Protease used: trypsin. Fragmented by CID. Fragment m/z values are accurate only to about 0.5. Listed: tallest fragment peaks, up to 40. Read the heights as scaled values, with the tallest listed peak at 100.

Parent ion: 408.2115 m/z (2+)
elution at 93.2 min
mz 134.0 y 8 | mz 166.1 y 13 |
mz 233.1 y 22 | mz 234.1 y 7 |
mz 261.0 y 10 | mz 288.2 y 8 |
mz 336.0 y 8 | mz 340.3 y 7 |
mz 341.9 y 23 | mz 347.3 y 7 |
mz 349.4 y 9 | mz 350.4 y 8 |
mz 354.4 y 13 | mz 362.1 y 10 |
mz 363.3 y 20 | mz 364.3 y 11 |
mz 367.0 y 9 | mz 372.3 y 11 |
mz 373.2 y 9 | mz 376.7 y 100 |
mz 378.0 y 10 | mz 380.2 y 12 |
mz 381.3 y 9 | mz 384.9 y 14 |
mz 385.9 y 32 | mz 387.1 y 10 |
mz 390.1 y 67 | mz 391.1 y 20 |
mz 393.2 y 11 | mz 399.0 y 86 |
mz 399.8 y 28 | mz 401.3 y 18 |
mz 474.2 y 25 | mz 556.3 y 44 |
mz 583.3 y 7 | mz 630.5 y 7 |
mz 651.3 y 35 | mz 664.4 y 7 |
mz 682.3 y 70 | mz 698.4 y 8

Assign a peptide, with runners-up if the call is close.
LDLPSGVD, 95%

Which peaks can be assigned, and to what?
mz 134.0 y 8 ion y1 | mz 166.1 y 13 ion n/a |
mz 233.1 y 22 ion y2 | mz 234.1 y 7 ion n/a |
mz 261.0 y 10 ion n/a | mz 288.2 y 8 ion n/a |
mz 336.0 y 8 ion n/a | mz 340.3 y 7 ion n/a |
mz 341.9 y 23 ion n/a | mz 347.3 y 7 ion n/a |
mz 349.4 y 9 ion n/a | mz 350.4 y 8 ion n/a |
mz 354.4 y 13 ion n/a | mz 362.1 y 10 ion n/a |
mz 363.3 y 20 ion n/a | mz 364.3 y 11 ion n/a |
mz 367.0 y 9 ion n/a | mz 372.3 y 11 ion n/a |
mz 373.2 y 9 ion n/a | mz 376.7 y 100 ion n/a |
mz 378.0 y 10 ion n/a | mz 380.2 y 12 ion n/a |
mz 381.3 y 9 ion n/a | mz 384.9 y 14 ion n/a |
mz 385.9 y 32 ion n/a | mz 387.1 y 10 ion n/a |
mz 390.1 y 67 ion n/a | mz 391.1 y 20 ion n/a |
mz 393.2 y 11 ion n/a | mz 399.0 y 86 ion parent-H2O^2 |
mz 399.8 y 28 ion n/a | mz 401.3 y 18 ion n/a |
mz 474.2 y 25 ion y5 | mz 556.3 y 44 ion n/a |
mz 583.3 y 7 ion b6 | mz 630.5 y 7 ion n/a |
mz 651.3 y 35 ion n/a | mz 664.4 y 7 ion b7-H2O |
mz 682.3 y 70 ion b7 | mz 698.4 y 8 ion n/a